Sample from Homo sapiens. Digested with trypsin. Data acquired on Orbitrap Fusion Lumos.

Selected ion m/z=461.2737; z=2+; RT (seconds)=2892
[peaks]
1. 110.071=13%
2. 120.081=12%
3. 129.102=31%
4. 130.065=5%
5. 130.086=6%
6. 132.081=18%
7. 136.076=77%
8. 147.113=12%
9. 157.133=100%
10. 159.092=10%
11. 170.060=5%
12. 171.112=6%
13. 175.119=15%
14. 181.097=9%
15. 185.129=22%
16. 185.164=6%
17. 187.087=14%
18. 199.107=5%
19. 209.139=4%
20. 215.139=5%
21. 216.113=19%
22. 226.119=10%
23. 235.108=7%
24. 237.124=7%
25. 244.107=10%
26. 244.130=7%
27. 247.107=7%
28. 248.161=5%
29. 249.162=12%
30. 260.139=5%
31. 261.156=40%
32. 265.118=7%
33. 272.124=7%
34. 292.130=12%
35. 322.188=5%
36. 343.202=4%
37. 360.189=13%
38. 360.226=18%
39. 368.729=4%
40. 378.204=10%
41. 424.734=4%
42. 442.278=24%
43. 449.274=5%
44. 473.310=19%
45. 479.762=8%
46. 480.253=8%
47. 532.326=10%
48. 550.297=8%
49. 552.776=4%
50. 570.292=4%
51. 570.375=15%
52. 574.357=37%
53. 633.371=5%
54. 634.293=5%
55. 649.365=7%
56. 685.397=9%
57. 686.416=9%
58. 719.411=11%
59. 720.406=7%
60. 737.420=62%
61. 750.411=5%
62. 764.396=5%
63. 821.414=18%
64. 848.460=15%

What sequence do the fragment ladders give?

The precursor at m/z 461.2737, charge 2+, has a neutral mass of 920.533 Da.

Reading the y ions from the C-terminus, with water plus a proton (19.018) as the start:
y1 147.113: +128.095 = K
y2 261.156: +114.043 = N
y3 360.226: +99.070 = V
y4 473.310: +113.084 = L/I
y5 574.357: +101.047 = T
y6 737.420: +163.063 = Y
Spacing between the final y ion and MH+: 184.12 = a gap consistent with A + L/I

So far the sequence reads [184.12]YTLVNK, with masses in place of the unread parts. Leu and Ile weigh the same, so both are written L.

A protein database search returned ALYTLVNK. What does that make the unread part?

184.12 = AL (calculated 184.121)
Calculated mass 920.533 Da; observed 920.533 Da.

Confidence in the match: 0.99
Peaks accounted for: y1-H2O at 129.102; y1-NH3 at 130.086; imm Y at 136.076; y1 at 147.113; a2 at 157.133; b2 at 185.129; internal TL at 215.139; internal YT-CO at 237.124; y2-NH3 at 244.130; internal YT-H2O at 247.107; y2 at 261.156; internal YT at 265.118; y3-NH3 at 343.202; y3 at 360.226; internal LYT at 378.204; y4 at 473.310; y5 at 574.357; y6-H2O at 719.411; y6 at 737.420